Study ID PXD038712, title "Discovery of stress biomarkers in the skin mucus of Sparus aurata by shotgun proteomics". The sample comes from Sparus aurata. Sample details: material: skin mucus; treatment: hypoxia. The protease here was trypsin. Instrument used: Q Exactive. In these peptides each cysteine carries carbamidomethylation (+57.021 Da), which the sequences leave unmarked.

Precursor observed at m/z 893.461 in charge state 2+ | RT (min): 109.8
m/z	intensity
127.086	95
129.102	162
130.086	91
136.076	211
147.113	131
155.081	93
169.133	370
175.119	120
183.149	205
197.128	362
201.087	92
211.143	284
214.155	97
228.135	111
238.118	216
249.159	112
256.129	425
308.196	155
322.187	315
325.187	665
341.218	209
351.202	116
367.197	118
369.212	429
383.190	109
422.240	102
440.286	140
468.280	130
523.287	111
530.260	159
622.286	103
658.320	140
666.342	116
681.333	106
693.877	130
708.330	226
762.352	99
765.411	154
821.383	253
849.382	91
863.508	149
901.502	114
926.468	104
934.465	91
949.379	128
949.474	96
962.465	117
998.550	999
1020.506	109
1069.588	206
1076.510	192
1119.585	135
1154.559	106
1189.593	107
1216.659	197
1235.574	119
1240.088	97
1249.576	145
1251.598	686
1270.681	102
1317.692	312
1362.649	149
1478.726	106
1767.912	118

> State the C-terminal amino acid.
It is lysine (K).

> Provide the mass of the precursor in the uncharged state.
Neutral mass = 2 × (m/z − 1.00728) = 1784.907 Da.

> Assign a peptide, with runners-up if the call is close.
1) PLPVQPSFVYGAYGYK [0.99]

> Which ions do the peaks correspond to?
129.102 y1-H2O, 130.086 y1-NH3, 136.076 imm. Y, 147.113 y1, 183.149 a2, 211.143 b2, 308.196 b3, 325.187 int(PVQ), 367.197 y3, 422.240 int(PVQP), 530.260 y4, 658.320 y6, 681.333 y12-H2O++, 821.383 y7, 1154.559 y10, 1251.598 y11, 1478.726 y13